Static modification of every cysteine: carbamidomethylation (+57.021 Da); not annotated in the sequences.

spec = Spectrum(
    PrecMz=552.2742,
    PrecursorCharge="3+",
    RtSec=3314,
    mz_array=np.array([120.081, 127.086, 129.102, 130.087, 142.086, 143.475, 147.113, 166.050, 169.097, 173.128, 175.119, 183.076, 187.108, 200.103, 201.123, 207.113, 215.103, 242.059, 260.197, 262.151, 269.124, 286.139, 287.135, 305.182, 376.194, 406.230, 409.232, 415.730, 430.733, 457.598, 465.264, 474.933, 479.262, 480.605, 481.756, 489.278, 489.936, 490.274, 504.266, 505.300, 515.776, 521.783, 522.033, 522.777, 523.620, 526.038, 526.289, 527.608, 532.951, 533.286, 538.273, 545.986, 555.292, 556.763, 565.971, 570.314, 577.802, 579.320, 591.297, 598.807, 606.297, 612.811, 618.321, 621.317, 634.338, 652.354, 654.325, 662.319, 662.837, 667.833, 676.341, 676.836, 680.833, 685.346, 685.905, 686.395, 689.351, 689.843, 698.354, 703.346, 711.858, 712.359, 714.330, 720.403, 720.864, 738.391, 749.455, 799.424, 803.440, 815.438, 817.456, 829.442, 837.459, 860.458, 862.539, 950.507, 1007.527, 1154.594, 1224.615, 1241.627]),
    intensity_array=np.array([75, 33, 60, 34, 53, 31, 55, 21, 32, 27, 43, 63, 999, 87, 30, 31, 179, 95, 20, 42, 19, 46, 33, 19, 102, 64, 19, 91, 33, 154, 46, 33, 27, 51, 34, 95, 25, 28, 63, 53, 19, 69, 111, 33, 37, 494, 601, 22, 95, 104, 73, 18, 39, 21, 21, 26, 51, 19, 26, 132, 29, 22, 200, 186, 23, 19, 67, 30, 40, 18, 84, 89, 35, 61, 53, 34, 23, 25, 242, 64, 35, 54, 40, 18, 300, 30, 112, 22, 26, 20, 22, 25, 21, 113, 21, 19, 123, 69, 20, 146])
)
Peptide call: DVAQSFFK(glut)ELNSR
Estimated confidence: possible
Observed mass: 1653.801 Da
Matched peaks: 120.08 imm(F); 175.12 y1; 187.11 a2; 200.10 internal-AQ; 215.10 b2; 262.15 y2; 269.12 internal-AQS-H2O; 286.14 b3; 287.14 internal-AQS; 376.19 y3; 430.73 y6++; 489.28 y4; 504.27 y7++; 577.80 y8++; 612.81 y9-NH3++; 618.32 y5; 621.32 y9++; 676.34 y10-H2O++; 676.84 y10-NH3++; 685.35 y10++; 711.86 y11-H2O++; 712.36 y11-NH3++; 720.86 y11++; 860.46 y6; 1007.53 y7; 1154.59 y8; 1224.62 y9-NH3; 1241.63 y9

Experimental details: The sample was obtained from Caenorhabditis elegans. Recombinant proteins cross-linked with 0.5 mM BS3, cross-linked bands excised from SDS-PAGE, in-gel trypsin digest; Vanquish Neo with 50 cm µPAC Neo column, 60 min gradient; Orbitrap Ascend DDA, stepped HCD. Recorded for this sample: treatment: BS3 cross-linking; dose: 0.5 mM BS3; extract: in-gel trypsin digest of cross-linked bands. Proteolytic enzyme: trypsin. MS used: Orbitrap Ascend.